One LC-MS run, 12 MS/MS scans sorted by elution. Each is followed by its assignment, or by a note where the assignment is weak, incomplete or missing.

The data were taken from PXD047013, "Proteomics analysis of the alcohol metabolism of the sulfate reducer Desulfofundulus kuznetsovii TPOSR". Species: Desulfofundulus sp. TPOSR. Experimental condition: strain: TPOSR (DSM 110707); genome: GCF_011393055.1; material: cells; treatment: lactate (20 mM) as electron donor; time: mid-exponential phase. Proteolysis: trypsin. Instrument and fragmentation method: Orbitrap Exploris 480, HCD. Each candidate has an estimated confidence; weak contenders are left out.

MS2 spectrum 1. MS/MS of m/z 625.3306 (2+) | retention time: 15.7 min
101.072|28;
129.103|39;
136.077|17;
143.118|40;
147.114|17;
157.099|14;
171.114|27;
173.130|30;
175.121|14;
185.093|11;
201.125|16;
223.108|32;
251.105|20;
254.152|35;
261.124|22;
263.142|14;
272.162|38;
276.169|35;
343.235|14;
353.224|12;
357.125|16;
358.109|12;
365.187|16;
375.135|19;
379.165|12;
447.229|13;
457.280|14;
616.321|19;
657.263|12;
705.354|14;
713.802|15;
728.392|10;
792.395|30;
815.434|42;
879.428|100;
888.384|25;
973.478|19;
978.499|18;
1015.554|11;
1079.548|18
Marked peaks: 147.114 (y1 +K); 457.280 (y5); 792.395 (y8 +STM[Oxidation]); 879.428 (y9 +S); 978.499 (y10 +V); 1079.548 (y11 +T); 171.114 (b2 +GI); 272.162 (b3 +T); 129.103 (y1-H2O); 815.434 (y9-CH4SO); 1015.554 (y11-CH4SO); 254.152 (b3-H2O); 353.224 (b4-H2O); 143.118 (a2); 616.321 (prec-H2O++); 157.099 (int. GV); 173.130 (int. TV-CO); 201.125 (int. TV)
ID: GITVSSTM[Oxidation]GPGVK (confident, 99%)
Mods: oxidation on M8
Share of listed intensity explained: 57%
Protein: Large ribosomal subunit protein uL1 (rplA, A0A1M6LZI2)

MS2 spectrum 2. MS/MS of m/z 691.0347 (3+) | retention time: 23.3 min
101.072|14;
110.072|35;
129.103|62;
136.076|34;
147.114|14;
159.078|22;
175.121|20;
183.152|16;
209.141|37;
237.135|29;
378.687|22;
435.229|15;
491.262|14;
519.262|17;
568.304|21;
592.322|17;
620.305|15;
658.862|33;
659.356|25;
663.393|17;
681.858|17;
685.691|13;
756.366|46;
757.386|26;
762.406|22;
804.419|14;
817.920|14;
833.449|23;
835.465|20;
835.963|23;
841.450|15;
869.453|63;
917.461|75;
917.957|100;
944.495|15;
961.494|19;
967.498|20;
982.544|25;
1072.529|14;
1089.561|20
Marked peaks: 147.114 (y1 +K); 762.406 (y7); 833.449 (y8 +A); 961.494 (y9 +Q); 1089.561 (y10 +Q); 756.366 (b7); 378.687 (b7++); 869.453 (b8 +I); 435.229 (b8++); 982.544 (b9 +I); 129.103 (y1-H2O); 1072.529 (y10-NH3); 101.072 (imm Q)
ID: AREEAQAIIQQATKAGEEK (probable, 90%)
Mods: none
Share of listed intensity explained: 34%
Protein: ATP synthase subunit b (atpF, A0A1M6HP03)

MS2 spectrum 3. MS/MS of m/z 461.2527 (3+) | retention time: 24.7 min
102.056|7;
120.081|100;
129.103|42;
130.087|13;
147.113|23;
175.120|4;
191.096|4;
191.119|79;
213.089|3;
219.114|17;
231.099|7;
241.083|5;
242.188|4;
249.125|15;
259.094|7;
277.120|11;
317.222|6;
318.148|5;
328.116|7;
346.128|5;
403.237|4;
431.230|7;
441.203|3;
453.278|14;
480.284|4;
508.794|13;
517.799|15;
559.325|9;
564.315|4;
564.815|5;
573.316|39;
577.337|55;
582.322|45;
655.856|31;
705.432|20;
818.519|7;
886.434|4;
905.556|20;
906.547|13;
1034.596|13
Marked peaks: 147.113 (y1 +K); 317.222 (y3 +GI); 480.284 (y4 +Y); 577.337 (y5 +P); 705.432 (y6 +K); 818.519 (y7 +L); 905.556 (y8 +S); 453.278 (y8++); 1034.596 (y9 +E); 517.799 (y9++); 582.322 (y10++ +E); 655.856 (y11++ +F); 219.114 (b2 +AF); 129.103 (y1-H2O); 130.087 (y1-NH3); 242.188 (y2-H2O); 508.794 (y9-H2O++); 573.316 (y10-H2O++); 191.119 (a2); 231.099 (int. EE-CO); 241.083 (int. EE-H2O); 249.125 (int. FE-CO); 259.094 (int. EE); 277.120 (int. FE); 318.148 (int. PYG); 328.116 (int. EES-H2O); 346.128 (int. EES); 431.230 (int. PYGI); 102.056 (imm E); 120.081 (imm F)
ID: AFEESLKPYGIK (confident, 99%)
Mods: none
Share of listed intensity explained: 92%
Protein: Acetolactate synthase small subunit (SAMN02745219_01103, A0A1M6E5A2)

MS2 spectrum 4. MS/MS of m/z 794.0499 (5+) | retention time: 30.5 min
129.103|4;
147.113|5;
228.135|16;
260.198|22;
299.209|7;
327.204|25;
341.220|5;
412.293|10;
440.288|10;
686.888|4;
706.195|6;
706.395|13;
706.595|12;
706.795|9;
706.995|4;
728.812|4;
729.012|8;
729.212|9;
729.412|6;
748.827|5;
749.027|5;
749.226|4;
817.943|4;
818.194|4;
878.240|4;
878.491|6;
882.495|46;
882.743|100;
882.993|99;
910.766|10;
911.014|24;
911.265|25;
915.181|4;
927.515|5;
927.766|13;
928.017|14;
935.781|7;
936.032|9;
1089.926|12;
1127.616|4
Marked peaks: 147.113 (y1 +K); 260.198 (y2 +L); 915.181 (y26+++); 228.135 (b3 +GGI); 327.204 (b4 +V); 440.288 (b5 +L); 817.943 (b16++); 129.103 (y1-H2O); 299.209 (a4); 412.293 (a5)
ID: GGIVLPETAKEKPQEGEVVAVGPGRLLENGTRVPIDLK (possible, 60%); or something unlisted (possible, 40%)

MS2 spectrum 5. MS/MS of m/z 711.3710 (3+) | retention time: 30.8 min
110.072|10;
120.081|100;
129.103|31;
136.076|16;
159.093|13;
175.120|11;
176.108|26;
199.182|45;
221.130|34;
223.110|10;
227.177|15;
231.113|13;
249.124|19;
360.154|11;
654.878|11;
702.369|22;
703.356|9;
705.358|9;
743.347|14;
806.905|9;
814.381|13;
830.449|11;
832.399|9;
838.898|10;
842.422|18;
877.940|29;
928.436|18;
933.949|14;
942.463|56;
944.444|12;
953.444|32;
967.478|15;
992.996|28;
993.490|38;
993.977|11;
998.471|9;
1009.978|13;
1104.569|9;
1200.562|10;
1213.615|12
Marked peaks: 175.120 (y1 +R); 743.347 (y6); 814.381 (y7 +A); 967.478 (y17++); 942.463 (b17-NH3++); 705.358 (prec-H2O+++); 120.081 (imm F); 136.076 (imm Y)
ID: VVISDRFVDSSLAYQGYGR (possible, 60%); or something unlisted (possible, 40%)

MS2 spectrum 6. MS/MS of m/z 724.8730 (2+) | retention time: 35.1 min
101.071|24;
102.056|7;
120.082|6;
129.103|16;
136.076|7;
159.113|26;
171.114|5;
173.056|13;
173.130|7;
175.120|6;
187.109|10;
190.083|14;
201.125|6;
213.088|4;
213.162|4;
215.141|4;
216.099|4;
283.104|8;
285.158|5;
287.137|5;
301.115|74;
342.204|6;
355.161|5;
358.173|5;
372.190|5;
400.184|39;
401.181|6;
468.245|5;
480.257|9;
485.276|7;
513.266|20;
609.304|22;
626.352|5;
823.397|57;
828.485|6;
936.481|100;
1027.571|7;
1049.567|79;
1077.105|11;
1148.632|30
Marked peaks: 175.120 (y1 +R); 480.257 (y4 +FTG); 609.304 (y5 +E); 823.397 (y7 +VD); 936.481 (y8 +I); 1049.567 (y9 +I); 1148.632 (y10 +V); 173.056 (b2 +DG); 301.115 (b3 +Q); 400.184 (b4 +V); 513.266 (b5 +I); 626.352 (b6 +I); 283.104 (b3-H2O); 372.190 (a4); 485.276 (a5); 213.162 (int. VI); 285.158 (int. GQV); 101.071 (imm Q); 102.056 (imm E); 120.082 (imm F)
ID: DGQVIIVDEFTGR (confident, 99%)
Mods: none
Share of listed intensity explained: 77%

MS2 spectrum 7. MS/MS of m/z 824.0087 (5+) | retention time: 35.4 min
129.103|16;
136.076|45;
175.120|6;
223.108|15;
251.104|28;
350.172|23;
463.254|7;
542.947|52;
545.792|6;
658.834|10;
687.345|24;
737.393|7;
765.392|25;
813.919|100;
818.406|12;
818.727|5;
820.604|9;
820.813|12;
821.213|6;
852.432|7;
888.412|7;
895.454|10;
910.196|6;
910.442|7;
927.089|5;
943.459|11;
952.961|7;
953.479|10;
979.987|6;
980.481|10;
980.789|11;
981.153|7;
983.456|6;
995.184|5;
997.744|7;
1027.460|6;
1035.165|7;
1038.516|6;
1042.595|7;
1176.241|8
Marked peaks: 175.120 (y1 +R); 545.792 (y9++); 658.834 (y11++ +PE); 687.345 (y12++ +G); 765.392 (y14++ +GV); 813.919 (y15++ +P); 542.947 (y15+++); 895.454 (y16++ +Y); 952.961 (y17++ +D); 251.104 (b2 +SY); 350.172 (b3 +V); 463.254 (b4 +L); 1176.241 (b33+++); 223.108 (a2); 820.604 (prec-NH3^5); 136.076 (imm Y)
ID: SYVLQDEDGQINLAHSISAGLDYPGVGPEHSYLKETGR (probable, 90%)
Mods: none
Share of listed intensity explained: 66%
Protein: Tryptophan synthase beta chain (trpB, A0A1M6HGP1)

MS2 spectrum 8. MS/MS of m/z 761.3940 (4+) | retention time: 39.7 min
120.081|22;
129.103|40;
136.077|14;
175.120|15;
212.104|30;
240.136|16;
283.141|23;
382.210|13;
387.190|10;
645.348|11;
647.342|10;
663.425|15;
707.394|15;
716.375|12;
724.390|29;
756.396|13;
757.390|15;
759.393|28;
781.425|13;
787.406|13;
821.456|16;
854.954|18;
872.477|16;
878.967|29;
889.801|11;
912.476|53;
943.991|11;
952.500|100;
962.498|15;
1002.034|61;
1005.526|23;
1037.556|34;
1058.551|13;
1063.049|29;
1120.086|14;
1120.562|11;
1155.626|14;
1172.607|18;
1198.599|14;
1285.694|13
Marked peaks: 175.120 (y1 +R); 663.425 (y5); 781.425 (y12++); 854.954 (y13++ +F); 912.476 (y14++ +D); 1005.526 (y16++ +SV); 1063.049 (y17++ +D); 387.190 (b3 +EKE); 647.342 (b5 +FL); 1120.562 (b10); 240.136 (b2-H2O); 716.375 (b6-H2O); 787.406 (b7-H2O); 120.081 (imm F); 136.077 (imm Y)
ID: EKEFLSAIDSVDFYDKNYSKYVLLR (probable, 90%)
Mods: none
Share of listed intensity explained: 31%
Protein: DUF262 domain-containing protein (SAMN02745219_00395, A0A1M6BD35)

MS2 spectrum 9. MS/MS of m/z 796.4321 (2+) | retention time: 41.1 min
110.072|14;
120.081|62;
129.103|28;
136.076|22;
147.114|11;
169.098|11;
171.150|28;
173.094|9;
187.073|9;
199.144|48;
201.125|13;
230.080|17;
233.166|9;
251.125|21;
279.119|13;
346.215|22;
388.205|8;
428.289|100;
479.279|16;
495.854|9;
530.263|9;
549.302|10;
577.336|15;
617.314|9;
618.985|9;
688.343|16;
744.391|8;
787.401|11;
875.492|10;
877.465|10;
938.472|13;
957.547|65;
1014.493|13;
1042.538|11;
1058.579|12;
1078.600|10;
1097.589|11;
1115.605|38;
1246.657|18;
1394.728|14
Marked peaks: 147.114 (y1 +K); 428.289 (y4 +PAL); 957.547 (y9); 479.279 (y9++); 1115.605 (y11 +GT); 1246.657 (y12 +M); 199.144 (b2 +VV); 346.215 (b3 +F); 129.103 (y1-H2O); 549.302 (y11-H2O++); 617.314 (b6-H2O); 171.150 (a2); 169.098 (int. PA); 251.125 (int. FM-CO); 279.119 (int. FM); 530.263 (int. PDFAV); 120.081 (imm F)
ID: VVFMGTPDFAVPALK (confident, 99%)
Mods: none
Share of listed intensity explained: 65%
Protein: Methionyl-tRNA formyltransferase (fmt, A0A1M6BPJ3)

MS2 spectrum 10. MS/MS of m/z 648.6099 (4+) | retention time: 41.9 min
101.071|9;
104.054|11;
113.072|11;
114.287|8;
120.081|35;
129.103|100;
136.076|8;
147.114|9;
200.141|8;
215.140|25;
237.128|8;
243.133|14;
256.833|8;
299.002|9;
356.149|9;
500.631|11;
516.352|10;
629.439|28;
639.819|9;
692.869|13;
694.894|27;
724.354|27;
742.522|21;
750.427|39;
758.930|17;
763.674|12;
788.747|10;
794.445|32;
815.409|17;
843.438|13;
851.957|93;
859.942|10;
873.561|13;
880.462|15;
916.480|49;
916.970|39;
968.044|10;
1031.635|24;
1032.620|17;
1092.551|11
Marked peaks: 147.114 (y1 +K); 516.352 (y4 +QKL); 629.439 (y5 +L); 742.522 (y6 +I); 873.561 (y7 +M); 1031.635 (y9 +SA); 750.427 (y13++); 500.631 (y13+++); 788.747 (y20+++); 1092.551 (b9); 724.354 (b12++ +PEE); 859.942 (b15++ +ISA); 129.103 (y1-H2O); 815.409 (b14-H2O++); 356.149 (int. PEE); 101.071 (imm Q); 104.054 (imm M); 136.076 (imm Y)
ID: VKIDDKEYTPEEISAMILQKLK (probable, 90%)
Mods: none
Share of listed intensity explained: 44%
Protein: Chaperone protein DnaK (dnaK, A0A1M6AB49)

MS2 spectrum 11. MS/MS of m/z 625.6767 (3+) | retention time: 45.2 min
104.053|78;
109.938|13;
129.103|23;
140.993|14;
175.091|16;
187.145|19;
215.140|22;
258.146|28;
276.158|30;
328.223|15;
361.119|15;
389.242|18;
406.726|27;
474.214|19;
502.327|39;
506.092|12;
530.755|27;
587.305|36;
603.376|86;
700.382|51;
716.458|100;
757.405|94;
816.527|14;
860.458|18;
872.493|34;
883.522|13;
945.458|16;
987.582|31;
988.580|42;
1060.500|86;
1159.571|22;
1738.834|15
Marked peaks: 276.158 (y2 +EK); 389.242 (y3 +I); 502.327 (y4 +L); 603.376 (y5 +T); 716.458 (y6 +L); 987.582 (y9 +GDV); 872.493 (y16++); 474.214 (b4); 587.305 (b5 +I); 700.382 (b6 +L); 757.405 (b7 +G); 945.458 (b9 +MG); 1060.500 (b10 +D); 530.755 (b10++); 1159.571 (b11 +V); 129.103 (y1-H2O); 258.146 (y2-H2O); 175.091 (a2); 187.145 (int. LT-CO); 215.140 (int. LT); 328.223 (int. LTL); 361.119 (int. GMGD); 104.053 (imm M)
ID: MADRILGMGDVLTLIEK (confident, 99%)
Mods: none
Share of listed intensity explained: 84%

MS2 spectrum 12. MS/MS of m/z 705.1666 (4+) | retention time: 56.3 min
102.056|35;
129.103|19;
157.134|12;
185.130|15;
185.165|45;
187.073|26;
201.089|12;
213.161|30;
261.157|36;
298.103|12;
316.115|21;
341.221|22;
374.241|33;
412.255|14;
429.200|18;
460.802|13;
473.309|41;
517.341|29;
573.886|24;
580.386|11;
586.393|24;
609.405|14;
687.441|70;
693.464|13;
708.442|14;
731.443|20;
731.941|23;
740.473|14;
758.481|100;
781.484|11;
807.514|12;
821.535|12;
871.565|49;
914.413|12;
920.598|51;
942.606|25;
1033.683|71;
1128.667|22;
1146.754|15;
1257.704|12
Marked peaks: 261.157 (y2 +NK); 374.241 (y3 +L); 473.309 (y4 +V); 586.393 (y5 +L); 687.441 (y6 +T); 758.481 (y7 +A); 871.565 (y8 +L); 942.606 (y9 +A); 1128.667 (y11 +GE); 1257.704 (y12 +E); 213.161 (b2 +IV); 341.221 (b3 +Q); 412.255 (b4 +A); 807.514 (b8); 920.598 (b9 +L); 460.802 (b9++); 1033.683 (b10 +I); 517.341 (b10++); 1146.754 (b11 +I); 573.886 (b11++); 609.405 (b12++ +A); 731.443 (b14++ +ED); 129.103 (y1-H2O); 740.473 (y7-H2O); 185.165 (a2); 157.134 (int. IA-CO); 185.130 (int. IA); 187.073 (int. EG); 201.089 (int. AE); 298.103 (int. AED-H2O); 316.115 (int. AED); 429.200 (int. IAED); 102.056 (imm E); 731.941 (b14++ M+1)
ID: IVQAGKPLLIIAEDVEGEALATLVLNK (confident, 99%)
Mods: none
Share of listed intensity explained: 93%
Protein: Chaperonin GroEL (groEL, A0A1M6E6S5)